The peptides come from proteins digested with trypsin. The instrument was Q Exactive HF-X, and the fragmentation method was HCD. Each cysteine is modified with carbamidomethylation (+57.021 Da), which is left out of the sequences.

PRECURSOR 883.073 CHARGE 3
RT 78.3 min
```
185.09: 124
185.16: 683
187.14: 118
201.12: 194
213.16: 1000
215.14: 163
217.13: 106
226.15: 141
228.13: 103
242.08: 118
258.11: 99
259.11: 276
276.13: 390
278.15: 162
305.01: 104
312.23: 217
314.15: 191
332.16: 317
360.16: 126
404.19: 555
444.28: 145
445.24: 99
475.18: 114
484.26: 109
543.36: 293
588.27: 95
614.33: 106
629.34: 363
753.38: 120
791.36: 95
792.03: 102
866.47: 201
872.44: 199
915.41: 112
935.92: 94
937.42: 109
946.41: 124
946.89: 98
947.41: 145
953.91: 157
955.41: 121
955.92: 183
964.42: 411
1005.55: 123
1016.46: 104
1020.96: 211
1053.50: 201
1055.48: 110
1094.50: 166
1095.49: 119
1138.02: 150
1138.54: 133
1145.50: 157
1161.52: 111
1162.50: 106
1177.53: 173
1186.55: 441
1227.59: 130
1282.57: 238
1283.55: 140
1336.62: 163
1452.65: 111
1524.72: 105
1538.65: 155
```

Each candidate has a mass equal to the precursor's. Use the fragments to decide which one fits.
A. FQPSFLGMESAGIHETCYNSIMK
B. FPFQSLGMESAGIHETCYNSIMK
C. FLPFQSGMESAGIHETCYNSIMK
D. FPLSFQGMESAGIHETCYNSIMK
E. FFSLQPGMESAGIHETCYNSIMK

FQPSFLGMESAGIHETCYNSIMK, listed as A. Matched b and y ions stand at 13 for A, 9 for B, 8 for C, 9 for D and 8 for E.

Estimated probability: 99%
Peak annotations: b2-NH3 = 259.11, b2 = 276.13, y2 = 278.15, int(PSF) = 332.16, y21^3+ = 791.36, y7 = 915.41, y16^2+ = 935.92, y17-H2O^2+ = 955.41, y17-NH3^2+ = 955.92, y17^2+ = 964.42, y8 = 1016.46, y18^2+ = 1020.96, y19^2+ = 1094.50, y20^2+ = 1138.02, y9 = 1145.50, b11-H2O = 1177.53, y21^2+ = 1186.55, y10 = 1282.57, y12 = 1452.65